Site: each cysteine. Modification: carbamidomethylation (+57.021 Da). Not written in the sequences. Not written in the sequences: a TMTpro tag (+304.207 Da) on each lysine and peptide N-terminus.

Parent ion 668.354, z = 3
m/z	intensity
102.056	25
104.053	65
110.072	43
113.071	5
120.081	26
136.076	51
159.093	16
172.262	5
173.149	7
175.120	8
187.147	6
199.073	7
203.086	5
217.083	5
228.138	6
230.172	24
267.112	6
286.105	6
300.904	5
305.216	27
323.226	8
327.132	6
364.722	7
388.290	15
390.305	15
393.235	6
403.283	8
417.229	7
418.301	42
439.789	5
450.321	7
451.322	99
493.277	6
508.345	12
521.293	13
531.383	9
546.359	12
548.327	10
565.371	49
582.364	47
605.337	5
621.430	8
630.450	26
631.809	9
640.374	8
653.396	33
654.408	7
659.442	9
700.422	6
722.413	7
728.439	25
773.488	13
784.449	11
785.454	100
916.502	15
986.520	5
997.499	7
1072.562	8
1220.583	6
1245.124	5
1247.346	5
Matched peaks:
102.056  Imm-E
104.053  Imm-M
120.081  Imm-F
136.076  Imm-Y
199.073  internal SE-H2O
203.086  internal MA
217.083  internal SE
305.216  cleaved tag
390.305  a1
418.301  b1
451.322  y1
565.371  b2
582.364  y2
653.396  y3
728.439  b3
784.449  y4
785.454  b4
916.502  b5
1072.562  b7-H2O
Hits:
* LFYGMSSEMAMK (99%)
Modified residues: only the fixed ones; Formula: C77[13C]14H145N15[15N]4O24S3; Cleavages seen: 9 of 11; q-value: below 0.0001; Measured neutral mass: 2002.040 Da; Residues whose order the peaks leave open: S6-E8

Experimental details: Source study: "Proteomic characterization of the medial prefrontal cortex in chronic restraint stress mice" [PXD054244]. The sample under study is from Mus musculus. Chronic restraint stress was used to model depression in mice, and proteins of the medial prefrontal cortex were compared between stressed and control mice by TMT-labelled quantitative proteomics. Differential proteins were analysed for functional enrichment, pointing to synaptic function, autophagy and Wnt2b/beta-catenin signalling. Recorded for this sample: material: medial prefrontal cortex. enzyme=trypsin. MS instrument: Orbitrap Fusion Lumos.